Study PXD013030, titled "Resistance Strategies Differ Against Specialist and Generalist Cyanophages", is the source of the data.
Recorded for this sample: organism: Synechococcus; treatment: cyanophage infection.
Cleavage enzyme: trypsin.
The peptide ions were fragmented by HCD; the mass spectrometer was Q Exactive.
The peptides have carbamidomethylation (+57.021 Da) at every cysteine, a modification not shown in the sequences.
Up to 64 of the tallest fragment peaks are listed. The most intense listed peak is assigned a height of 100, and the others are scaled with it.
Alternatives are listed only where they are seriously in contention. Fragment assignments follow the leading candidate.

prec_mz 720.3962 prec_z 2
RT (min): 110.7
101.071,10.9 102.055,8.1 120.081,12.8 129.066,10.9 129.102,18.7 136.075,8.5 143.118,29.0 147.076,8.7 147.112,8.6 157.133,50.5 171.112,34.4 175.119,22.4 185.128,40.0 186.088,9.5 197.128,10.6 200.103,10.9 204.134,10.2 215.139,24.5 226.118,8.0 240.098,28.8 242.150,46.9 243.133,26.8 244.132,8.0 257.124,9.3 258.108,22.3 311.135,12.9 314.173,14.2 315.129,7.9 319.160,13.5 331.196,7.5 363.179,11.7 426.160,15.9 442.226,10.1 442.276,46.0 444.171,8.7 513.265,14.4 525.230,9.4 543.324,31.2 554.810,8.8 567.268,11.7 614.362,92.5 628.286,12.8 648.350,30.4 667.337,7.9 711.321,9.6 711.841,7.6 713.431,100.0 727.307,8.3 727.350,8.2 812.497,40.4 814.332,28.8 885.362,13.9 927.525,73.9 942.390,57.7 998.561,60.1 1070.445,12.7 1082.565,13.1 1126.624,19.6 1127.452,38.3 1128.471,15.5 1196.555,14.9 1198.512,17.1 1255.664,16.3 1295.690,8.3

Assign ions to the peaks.
101.071 imm. Q, 102.055 imm. E, 143.118 int. VA-CO, 157.133 a(2), 171.112 int. VA, 175.119 y(1), 185.128 b(2), 197.128 int. PV, 200.103 int. QA, 215.139 int. IE-CO, 240.098 int. EQ-H2O, 243.133 int. IE, 258.108 int. EQ, 314.173 b(3), 315.129 int. QAD, 442.226 b(4), 442.276 y(4), 444.171 int. EQAD, 513.265 b(5), 543.324 y(5), 554.810 y(11)-H2O++, 614.362 y(6), 713.431 y(7), 812.497 y(8), 927.525 y(9), 998.561 y(10), 1126.624 y(11), 1255.664 y(12)

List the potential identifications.
AIEQADVVATPVAR
ID confidence: 0.99

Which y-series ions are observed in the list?
y1, y4, y5, y6, y7, y8, y9, y10, y11 and y12.

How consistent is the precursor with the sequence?
Compared with the calculated m/z (720.3963), the error amounts to -0.1 ppm.